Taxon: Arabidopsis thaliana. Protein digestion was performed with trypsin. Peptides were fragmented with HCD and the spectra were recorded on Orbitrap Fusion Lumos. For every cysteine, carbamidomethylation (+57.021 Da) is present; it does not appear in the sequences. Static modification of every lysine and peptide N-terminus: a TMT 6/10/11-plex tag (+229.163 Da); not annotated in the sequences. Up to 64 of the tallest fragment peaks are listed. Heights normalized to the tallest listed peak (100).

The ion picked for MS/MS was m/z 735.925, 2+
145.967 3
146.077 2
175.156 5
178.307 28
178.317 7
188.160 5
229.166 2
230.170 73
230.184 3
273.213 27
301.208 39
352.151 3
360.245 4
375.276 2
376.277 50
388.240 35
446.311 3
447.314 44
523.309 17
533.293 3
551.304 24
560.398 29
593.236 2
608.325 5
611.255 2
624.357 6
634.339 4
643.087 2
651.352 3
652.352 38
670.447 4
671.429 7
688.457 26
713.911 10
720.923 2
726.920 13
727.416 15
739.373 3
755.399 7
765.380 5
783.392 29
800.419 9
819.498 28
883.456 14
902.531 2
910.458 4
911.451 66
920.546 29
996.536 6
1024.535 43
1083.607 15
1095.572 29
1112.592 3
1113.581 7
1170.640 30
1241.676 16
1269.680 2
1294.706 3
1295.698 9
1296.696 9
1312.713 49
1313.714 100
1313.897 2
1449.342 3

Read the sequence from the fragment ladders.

Precursor: m/z 735.925; charge: 2+; neutral mass: 1469.835 Da.

y series, C-terminal end first, starting from the mass of water plus a proton (19.018):
y1 376.277: +357.259 = K(+229.16)
y2 447.314: +71.037 = A
y3 560.398: +113.084 = L/I
y4 688.457: +128.059 = Q
y5 819.498: +131.041 = M
y6 920.546: +101.048 = T
y7 1083.607: +163.061 = Y
y8 1170.640: +87.033 = S
The last y ion falls 300.20 short of MH+, which corresponds to A with the terminal +229.16

The b series goes from the N-terminus, and its starting value is a proton (1.007):
b1 301.208: +300.201 = A with the terminal +229.16
b2 388.240: +87.032 = S
b3 551.304: +163.064 = Y
b4 652.352: +101.048 = T
b5 783.392: +131.040 = M
b6 911.451: +128.059 = Q
b7 1024.535: +113.084 = L/I
b8 1095.572: +71.037 = A
Interval from the last b ion to the full peptide (MH+ less H2O): 357.26 = K(+229.16)

The spectrum is assigned to ASYTMQLAK, calculated mass 1469.832 Da. Caveat: nothing in these steps tells L from I.

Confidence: 99%
Fragment assignments:
230.170	intact tag
273.213	a1+
301.208	b1+
352.151	SYT internal
360.245	a2+
376.277	y1+
388.240	b2+
447.314	y2+
523.309	a3+
533.293	b3-H2O+
551.304	b3+
560.398	y3+
624.357	a4+
634.339	b4-H2O+
652.352	b4+
670.447	y4-H2O+
671.429	y4-NH3+
688.457	y4+
726.920	precursor-H2O++
727.416	precursor-NH3++
755.399	a5+
765.380	b5-H2O+
783.392	b5+
819.498	y5+
883.456	a6+
902.531	y6-H2O+
911.451	b6+
920.546	y6+
996.536	a7+
1024.535	b7+
1083.607	y7+
1095.572	b8+
1170.640	y8+